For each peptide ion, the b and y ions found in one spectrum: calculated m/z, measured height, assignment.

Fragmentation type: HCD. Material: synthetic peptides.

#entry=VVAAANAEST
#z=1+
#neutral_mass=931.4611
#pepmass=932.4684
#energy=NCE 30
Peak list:
120.0655,34 y1 | 199.1441,425 b2 | 207.0975,84 y2 | 270.1812,1000 b3 | 336.1401,125 y3 | 341.2183,951 b4 | 407.1772,58 y4 | 412.2554,674 b5 | 521.2202,133 y5 | 526.2984,579 b6
592.2573,129 y6 | 597.3355,910 b7 | 663.2944,61 y7 | 726.3781,211 b8 | 734.3315,74 y8 | 813.4101,62 b9

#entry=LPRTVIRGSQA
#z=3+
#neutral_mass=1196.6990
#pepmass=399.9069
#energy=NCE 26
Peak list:
218.1135,12 y2 | 234.6501,18 b4++ | 284.1843,19 b5++ | 418.7769,68 b7++ | 447.2876,27 b8++ | 468.2929,47 b4 | 490.8036,508 b9++ | 494.2883,22 y9++ | 518.2681,24 y5 | 542.8147,697 y10++
554.8329,1000 b10++ | 567.3613,100 b5 | 631.3522,43 y6

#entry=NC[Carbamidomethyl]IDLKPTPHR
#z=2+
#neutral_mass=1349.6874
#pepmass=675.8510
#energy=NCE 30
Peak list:
175.1190,343 y1 | 275.0808,362 b2 | 388.1649,103 b3 | 503.1919,489 b4 | 607.3311,1000 y5 | 618.8295,155 y10++ | 735.4260,340 y6 | 848.5101,150 y7 | 963.5370,368 y8

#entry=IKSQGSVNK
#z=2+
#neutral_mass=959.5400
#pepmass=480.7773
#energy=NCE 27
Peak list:
147.1128,337 y1 | 242.1863,185 b2 | 261.1557,63 y2 | 329.2183,36 b3 | 424.2352,382 y8++ | 447.2562,95 y4 | 504.2776,55 y5 | 632.3362,327 y6 | 700.3988,75 b7 | 719.3682,1000 y7
814.4418,92 b8 | 847.4632,103 y8

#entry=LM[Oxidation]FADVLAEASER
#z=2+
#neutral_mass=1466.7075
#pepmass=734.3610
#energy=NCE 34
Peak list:
175.1190,166 y1 | 261.1267,1000 b2 | 304.1616,30 y2 | 391.1936,79 y3 | 408.1952,232 b3 | 462.2307,209 y4 | 479.2323,41 b4 | 591.2733,126 y5 | 594.2592,52 b5 | 662.3104,317 y6
677.8190,6 y12++ | 693.3276,26 b6 | 775.3945,372 y7 | 806.4117,5 b7 | 874.4629,213 y8 | 877.4488,2 b8 | 989.4898,311 y9 | 1060.5270,272 y10 | 1207.5953,598 y11 | 1354.6307,7 y12

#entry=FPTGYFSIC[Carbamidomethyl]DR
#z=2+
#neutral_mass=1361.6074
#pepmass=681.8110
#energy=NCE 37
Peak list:
175.1190,562 y1 | 245.1284,238 b2 | 290.1459,66 y2 | 346.1761,53 b3 | 403.1976,50 b4 | 450.1765,159 y3 | 563.2606,149 y4 | 566.2609,33 b5 | 608.2768,64 y10++ | 650.2927,567 y5
797.3610,743 y6 | 960.4244,249 y7 | 1017.4459,858 y8 | 1118.4935,1000 y9 | 1215.5463,110 y10

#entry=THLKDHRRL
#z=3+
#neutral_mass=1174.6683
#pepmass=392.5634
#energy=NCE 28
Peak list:
239.1139,192 b2 | 291.1852,1000 y4++ | 352.1979,56 b3 | 412.7461,145 y6++ | 469.2881,359 y7++ | 480.2929,39 b4 | 537.8176,62 y8++ | 595.3198,70 b5